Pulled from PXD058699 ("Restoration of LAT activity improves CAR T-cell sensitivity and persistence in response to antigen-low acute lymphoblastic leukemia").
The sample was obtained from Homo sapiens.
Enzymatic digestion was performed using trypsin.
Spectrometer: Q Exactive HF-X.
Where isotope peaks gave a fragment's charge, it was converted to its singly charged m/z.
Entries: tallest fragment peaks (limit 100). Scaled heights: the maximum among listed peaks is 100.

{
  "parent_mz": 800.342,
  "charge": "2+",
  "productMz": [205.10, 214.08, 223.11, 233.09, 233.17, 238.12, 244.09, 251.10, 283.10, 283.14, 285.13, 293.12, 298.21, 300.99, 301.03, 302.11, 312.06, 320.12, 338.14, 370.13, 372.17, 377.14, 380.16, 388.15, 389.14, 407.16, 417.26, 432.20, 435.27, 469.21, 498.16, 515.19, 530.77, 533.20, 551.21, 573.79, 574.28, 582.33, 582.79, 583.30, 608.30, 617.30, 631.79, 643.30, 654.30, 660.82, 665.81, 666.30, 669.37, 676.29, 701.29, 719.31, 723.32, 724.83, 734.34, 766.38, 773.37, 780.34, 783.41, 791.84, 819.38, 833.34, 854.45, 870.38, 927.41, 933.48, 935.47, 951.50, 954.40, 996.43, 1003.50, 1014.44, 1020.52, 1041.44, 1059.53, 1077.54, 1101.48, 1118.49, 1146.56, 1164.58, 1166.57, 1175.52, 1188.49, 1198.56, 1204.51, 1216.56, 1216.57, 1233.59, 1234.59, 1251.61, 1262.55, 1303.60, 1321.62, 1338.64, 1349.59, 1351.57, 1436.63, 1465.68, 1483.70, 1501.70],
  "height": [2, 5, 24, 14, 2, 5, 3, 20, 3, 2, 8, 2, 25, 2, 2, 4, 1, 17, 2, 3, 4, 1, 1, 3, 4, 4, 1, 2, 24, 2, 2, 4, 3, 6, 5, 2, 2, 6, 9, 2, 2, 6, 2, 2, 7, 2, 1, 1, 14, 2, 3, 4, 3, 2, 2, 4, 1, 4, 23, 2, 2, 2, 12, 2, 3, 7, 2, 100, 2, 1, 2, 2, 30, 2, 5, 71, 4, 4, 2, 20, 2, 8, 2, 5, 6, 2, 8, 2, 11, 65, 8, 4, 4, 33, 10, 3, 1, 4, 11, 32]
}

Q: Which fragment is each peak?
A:
| m/z | ion |
|---|---|
| 298.21 | y_2+ +FK(+4) |
| 435.27 | y_3+ +H |
| 582.33 | y_4+ +F |
| 669.37 | y_5+ +S |
| 783.41 | y_6+ +N |
| 854.45 | y_7+ +A |
| 951.50 | y_8+ +P |
| 1175.52 | y_10+ +GS(ph) |
| 1262.55 | y_11+ +S |
| 631.79 | y_11++ |
| 1349.59 | y_12+ +S |
| 1436.63 | y_13+ +S |
| 251.10 | b_2+ +YS |
| 338.14 | b_3+ +S |
| 417.26 | y_3-H2O+ |
| 766.38 | y_6-NH3+ |
| 1020.52 | y_9-H3PO4+ |
| 1101.48 | y_9-NH3+ |
| 1077.54 | y_10-H3PO4+ |
| 1164.58 | y_11-H3PO4+ |
| 582.79 | y_11-H3PO4++ |
| 1251.61 | y_12-H3PO4+ |
| 666.30 | y_12-H2O++ |
| 1338.64 | y_13-H3PO4+ |
| 233.09 | b_2-H2O+ |
| 320.12 | b_3-H2O+ |
| 407.16 | b_4-H2O+ |
| 551.21 | b_6-H3PO4+ |
| 833.34 | b_9-H3PO4+ |
| 1204.51 | b_12-H3PO4+ |
| 1351.57 | b_13-H3PO4+ |
| 676.29 | b_13-H3PO4++ |
| 223.11 | a_2+ |
| 791.84 | precursor-NH3++ |
| 283.14 | internal-PAN |
| 285.13 | internal-FH |
| 312.06 | internal-SGS(ph) |
| 372.17 | internal-SFH |
| 432.20 | internal-FHF |
| 654.30 | internal-PANSFH |

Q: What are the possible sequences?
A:
#1 YSSSGS(ph)PANSFHFK(+4) 99%

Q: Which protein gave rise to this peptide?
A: Eukaryotic elongation factor 2 kinase (EEF2K, O00418), residues 69 to 82.

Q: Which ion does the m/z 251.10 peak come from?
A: mz=251.10; ion=b_2+; description=the first 2 residues (YS), charge 1+

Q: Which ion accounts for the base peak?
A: The ion y_8+ accounts for m/z 951.50: the last 8 residues (PANSFHFK), charge 1+.